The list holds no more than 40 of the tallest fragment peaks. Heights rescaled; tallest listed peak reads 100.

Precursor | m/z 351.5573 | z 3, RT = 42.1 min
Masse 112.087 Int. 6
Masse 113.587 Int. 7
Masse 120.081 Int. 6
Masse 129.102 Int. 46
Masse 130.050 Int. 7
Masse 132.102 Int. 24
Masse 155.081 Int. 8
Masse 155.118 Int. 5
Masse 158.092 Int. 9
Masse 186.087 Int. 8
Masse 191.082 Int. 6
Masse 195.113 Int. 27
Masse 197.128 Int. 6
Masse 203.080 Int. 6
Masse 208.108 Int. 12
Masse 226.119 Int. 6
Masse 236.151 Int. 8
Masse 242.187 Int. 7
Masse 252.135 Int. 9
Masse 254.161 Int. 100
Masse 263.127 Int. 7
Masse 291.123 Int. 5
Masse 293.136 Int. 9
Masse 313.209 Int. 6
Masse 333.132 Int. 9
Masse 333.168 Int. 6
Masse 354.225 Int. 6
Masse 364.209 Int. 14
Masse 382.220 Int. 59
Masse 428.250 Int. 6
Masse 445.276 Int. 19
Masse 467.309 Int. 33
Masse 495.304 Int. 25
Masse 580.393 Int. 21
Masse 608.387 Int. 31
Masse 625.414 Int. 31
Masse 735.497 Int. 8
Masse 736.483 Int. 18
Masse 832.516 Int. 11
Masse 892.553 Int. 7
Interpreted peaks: 132.102 [y1], 445.276 [y4], 254.161 [b2], 382.220 [b3], 495.304 [b4], 608.387 [b5], 736.483 [b6], 428.250 [y4-NH3], 236.151 [b2-H2O], 364.209 [b3-H2O], 832.516 [b7-H2O], 354.225 [a3], 467.309 [a4], 580.393 [a5], 158.092 [int(NA-CO)], 186.087 [int(NA)], 226.119 [int(PQ)], 242.187 [int(LK)], 112.087 [R-NH3 immonium]
Putative peptide: RPQLLKNAL 99%
PTMs: none
Formula: C47H85N15O12
Precursor mass error: -0.1 ppm
Share of listed intensity explained: 63%
Cleavages seen: 6 of 8
From protein: Heterochromatin protein 1-binding protein 3 (HP1BP3, Q5SSJ5)
Position in protein: 297-305
Organism: Homo sapiens
Measured neutral mass: 1051.650 Da

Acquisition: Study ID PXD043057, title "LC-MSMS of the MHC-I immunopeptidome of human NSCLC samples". The biological material was derived from Homo sapiens. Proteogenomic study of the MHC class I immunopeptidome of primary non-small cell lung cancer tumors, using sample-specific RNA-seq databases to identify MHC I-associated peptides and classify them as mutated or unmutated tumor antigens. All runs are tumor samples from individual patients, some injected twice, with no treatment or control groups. Conditions of this sample: material: lung tumor tissue; clinical group: non-small cell lung carcinoma; extract: MHC class I immunoprecipitation (W6/32), eluted peptides. The analysis was done without digesting the sample with a protease. Instrument: orbitrap.